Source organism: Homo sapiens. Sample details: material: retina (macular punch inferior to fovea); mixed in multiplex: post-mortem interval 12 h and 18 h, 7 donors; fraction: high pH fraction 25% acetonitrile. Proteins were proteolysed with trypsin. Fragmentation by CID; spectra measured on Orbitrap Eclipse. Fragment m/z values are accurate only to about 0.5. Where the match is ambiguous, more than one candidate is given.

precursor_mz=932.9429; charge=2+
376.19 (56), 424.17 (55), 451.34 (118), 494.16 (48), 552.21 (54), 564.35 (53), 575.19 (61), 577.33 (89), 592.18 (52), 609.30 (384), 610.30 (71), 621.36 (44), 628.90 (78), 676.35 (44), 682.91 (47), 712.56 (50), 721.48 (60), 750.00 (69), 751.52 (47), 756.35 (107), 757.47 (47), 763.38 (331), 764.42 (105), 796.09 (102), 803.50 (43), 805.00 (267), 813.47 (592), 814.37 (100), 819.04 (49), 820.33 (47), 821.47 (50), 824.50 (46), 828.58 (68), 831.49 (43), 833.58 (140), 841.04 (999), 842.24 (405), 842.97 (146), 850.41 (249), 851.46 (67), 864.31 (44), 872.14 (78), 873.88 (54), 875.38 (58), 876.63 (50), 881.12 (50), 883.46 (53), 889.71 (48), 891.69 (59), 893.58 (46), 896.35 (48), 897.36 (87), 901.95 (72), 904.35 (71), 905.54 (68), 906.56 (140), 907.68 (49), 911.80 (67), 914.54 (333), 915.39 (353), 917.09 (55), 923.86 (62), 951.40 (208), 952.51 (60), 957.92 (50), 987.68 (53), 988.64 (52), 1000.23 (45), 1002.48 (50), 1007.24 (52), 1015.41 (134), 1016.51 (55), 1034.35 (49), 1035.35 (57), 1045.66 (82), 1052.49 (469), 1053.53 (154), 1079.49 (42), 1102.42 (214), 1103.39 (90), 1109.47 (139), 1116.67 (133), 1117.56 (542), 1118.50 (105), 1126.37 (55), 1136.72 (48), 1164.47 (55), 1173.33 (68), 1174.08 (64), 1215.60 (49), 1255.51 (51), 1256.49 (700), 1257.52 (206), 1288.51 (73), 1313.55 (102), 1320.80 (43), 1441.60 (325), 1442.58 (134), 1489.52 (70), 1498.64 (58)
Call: [TMTpro]-ASNWSTTGFGQGQGY
Reliability: very strong, 99%
Alternative assignments: -
Formula: C76[13C]7H118N20[15N]2O27; Calculated monoisotopic mass: 1863.8712 Da; Mass error: +0.0 ppm; Share of listed intensity explained: 49%; Protein: Protein deacetylase HDAC6 (HDAC6, Q9UBN7); Position in protein: 289-303; Organism: Homo sapiens; Termini: one end was not made by the enzyme
What each peak is:
424.17,y4
552.21,y5
609.30,y6
756.35,y7
813.47,y8
914.54,y9
1015.41,y10
1102.42,y11
1288.51,y12
1489.52,y14
376.19,b1
577.33,b3
763.38,b4
850.41,b5
951.40,b6
1052.49,b7
1109.47,b8
1256.49,b9
1313.55,b10
1441.60,b11
1498.64,b12
592.18,y6-NH3
896.35,y9-H2O
897.36,y9-NH3
610.30,y6 isotope
757.47,y7 isotope
764.42,b4 isotope
814.37,y8 isotope
851.46,b5 isotope
952.51,b6 isotope
1016.51,y10 isotope
1053.53,b7 isotope
1103.39,y11 isotope
1257.52,b9 isotope
1442.58,b11 isotope